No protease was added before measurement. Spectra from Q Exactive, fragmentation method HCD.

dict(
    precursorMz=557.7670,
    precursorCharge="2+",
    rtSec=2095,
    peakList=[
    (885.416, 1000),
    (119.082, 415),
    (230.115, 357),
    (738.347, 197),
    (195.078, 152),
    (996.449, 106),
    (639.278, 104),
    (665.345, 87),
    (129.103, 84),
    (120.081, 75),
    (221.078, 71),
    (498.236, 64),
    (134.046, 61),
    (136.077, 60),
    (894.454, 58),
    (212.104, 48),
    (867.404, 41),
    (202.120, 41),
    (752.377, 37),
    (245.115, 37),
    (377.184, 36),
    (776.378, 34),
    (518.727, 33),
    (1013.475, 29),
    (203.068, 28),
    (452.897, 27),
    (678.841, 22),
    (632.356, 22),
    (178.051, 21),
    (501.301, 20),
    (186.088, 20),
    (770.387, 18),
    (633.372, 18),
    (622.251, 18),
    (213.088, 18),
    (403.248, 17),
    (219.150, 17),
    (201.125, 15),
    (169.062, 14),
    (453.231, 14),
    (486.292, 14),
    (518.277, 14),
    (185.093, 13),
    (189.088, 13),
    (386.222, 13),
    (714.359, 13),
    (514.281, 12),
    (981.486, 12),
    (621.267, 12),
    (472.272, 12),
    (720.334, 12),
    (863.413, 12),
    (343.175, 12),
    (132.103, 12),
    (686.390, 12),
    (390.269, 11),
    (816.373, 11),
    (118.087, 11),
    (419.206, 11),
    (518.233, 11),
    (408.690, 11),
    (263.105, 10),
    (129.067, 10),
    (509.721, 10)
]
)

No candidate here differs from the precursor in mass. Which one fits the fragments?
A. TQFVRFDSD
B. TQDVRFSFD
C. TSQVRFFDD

Which one? A, TQFVRFDSD.

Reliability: confident, 99%
Peaks accounted for: 885.416: y7, 230.115: b2, 738.347: y6, 996.449: y8-17, 639.278: y5, 120.081: F immonium, 221.078: y2, 498.236: y8-18^2+, 134.046: y1, 894.454: b7, 212.104: b2-18, 867.404: y7-18, 202.120: a2, 377.184: b3, 1013.475: y8, 203.068: y2-18, 632.356: b5, 622.251: y5-17, 213.088: b2-17, 403.248: int(FVR), 518.277: int(VRFD), 981.486: b8, 621.267: y5-18, 720.334: y6-18, 419.206: int(RFD), 263.105: int(FD)